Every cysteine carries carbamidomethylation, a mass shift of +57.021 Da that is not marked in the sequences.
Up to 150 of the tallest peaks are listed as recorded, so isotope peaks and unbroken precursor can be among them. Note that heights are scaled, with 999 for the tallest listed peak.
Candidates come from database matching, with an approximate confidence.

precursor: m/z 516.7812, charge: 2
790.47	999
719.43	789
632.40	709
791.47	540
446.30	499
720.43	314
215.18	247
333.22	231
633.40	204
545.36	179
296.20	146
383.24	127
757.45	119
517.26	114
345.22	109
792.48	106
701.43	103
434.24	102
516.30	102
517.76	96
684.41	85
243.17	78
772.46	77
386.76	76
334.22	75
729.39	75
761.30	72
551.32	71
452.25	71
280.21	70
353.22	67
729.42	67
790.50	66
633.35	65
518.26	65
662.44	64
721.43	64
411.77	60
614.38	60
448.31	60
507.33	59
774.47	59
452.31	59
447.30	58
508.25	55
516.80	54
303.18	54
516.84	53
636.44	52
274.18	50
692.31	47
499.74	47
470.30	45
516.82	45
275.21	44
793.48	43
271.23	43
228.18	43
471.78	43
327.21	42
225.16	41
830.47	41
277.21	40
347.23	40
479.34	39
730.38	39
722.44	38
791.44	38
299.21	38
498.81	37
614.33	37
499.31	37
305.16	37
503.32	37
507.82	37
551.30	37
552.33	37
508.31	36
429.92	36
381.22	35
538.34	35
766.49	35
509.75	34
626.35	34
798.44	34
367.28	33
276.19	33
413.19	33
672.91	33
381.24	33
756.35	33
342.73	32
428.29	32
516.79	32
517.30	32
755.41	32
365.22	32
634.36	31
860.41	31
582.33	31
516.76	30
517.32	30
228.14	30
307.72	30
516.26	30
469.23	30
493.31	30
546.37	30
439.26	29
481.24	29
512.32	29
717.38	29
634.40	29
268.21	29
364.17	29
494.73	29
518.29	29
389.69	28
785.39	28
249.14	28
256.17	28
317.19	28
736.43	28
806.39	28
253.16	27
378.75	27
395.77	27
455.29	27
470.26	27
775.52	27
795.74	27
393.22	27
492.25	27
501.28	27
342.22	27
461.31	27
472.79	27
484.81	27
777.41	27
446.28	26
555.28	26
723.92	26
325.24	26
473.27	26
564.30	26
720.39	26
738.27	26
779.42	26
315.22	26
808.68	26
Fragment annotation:
333.22	y(3)
446.30	y(4)
545.36	y(5)
632.40	y(6)
719.43	y(7)
790.47	y(8)
243.17	b(2)
757.45	b(8)
701.43	y(7)-H2O
225.16	b(2)-H2O
296.20	b(3)-H2O
383.24	b(4)-H2O
470.30	b(5)-H2O
215.18	a(2)
447.30	y(4) M+1
546.37	y(5) M+1
633.35	y(6) M+1
720.39	y(7) M+1
First choice: EIASSVIGEK
Assignment confidence: 0.99
Formula: C44H77N11O17 | Error: -2.0 ppm | Bonds covered: 7 of 9 | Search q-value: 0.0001 | Source protein: Oxysterol-binding protein homolog 2 (OSH2, Q12451) | Organism: Saccharomyces cerevisiae | Stretches of unproven order: E1-I2, E9-K10

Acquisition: The sample under study is from Saccharomyces cerevisiae. Sample conditions: strain: BY4741; material: isolated vacuoles; genotype: vps35 deletion; time: stationary phase. The proteins were cleaved with trypsin. Fragments were measured at unit resolution, so match them within 0.5 m/z.